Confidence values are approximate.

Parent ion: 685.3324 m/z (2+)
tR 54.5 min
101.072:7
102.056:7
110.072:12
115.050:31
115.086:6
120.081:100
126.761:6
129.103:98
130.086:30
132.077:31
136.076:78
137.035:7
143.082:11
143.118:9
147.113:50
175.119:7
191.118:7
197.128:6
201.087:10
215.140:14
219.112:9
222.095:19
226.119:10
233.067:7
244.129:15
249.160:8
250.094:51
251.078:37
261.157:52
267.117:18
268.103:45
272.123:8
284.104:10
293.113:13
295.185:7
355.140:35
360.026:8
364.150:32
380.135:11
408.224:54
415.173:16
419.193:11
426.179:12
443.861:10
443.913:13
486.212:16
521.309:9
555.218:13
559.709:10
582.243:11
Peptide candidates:
1) NH(+15.99)FAAEYIFNK (75%)
Precursor neutral mass: 1368.650 Da
Ion assignments:
y1 +K 147.113
y2 +N 261.157
y3 +F 408.224
y4 +I 521.309
b2 +NH(+15.99) 268.103
b3 +F 415.173
b4 +A 486.212
y1-H2O 129.103
y1-NH3 130.086
y2-NH3 244.129
b2-H2O 250.094
b2-NH3 251.078
internal-AA-CO 115.086
internal-AA 143.082
internal-FA-CO 191.118
internal-AE 201.087
internal-FA 219.112
internal-AAE 272.123
internal-EY 293.113
internal-AEY 364.150
internal-FAAE 419.193
immonium E 102.056
immonium H 110.072
immonium F 120.081
immonium Y 136.076

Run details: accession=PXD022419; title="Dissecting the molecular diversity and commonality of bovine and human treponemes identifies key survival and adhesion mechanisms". The sample: material: cell pellet. The protease here was trypsin. Instrument for these spectra: Q Exactive.